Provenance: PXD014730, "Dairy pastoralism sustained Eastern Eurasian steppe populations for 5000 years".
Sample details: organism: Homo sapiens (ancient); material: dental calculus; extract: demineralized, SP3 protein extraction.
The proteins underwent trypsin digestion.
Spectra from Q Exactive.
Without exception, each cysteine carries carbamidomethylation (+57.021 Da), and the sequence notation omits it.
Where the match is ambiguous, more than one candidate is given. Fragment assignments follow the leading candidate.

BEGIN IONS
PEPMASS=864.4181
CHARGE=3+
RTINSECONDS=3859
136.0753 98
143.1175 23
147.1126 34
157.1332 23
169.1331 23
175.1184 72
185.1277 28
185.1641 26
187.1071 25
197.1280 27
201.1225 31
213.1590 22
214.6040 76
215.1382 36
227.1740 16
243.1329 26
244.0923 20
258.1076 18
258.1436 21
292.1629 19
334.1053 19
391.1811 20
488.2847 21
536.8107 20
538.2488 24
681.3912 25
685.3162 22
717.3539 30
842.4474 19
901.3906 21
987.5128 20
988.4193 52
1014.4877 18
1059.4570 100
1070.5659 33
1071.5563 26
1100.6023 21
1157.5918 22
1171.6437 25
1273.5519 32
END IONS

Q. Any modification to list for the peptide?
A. Yes; oxidation on M13.

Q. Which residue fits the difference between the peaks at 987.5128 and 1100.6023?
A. The step is 113.0895; leucine or isoleucine (L/I) has residue mass 113.0841 and matches it.

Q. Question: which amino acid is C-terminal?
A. Lysine [K].

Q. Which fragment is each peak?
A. {"Y immonium": 136.08, "y1": 147.11, "int AL-CO": 157.13, "int AL": 185.13, "y2-H2O": 258.14, "int YK": 292.16, "int AM[+15.9949]D": 334.11, "y3": 391.18, "y4": 538.25, "y5": 685.32, "b14(2+)": 717.35, "y7": 901.39, "b10": 987.51, "y8": 988.42, "y9": 1059.46, "b11": 1100.60, "b12": 1171.64, "y11": 1273.55}

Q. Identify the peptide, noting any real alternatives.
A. AGYKPGKDVALAM[+15.9949]DVASSEFFDEK
P(correct): 0.99

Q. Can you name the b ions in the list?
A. b10, b11, b12 and b14.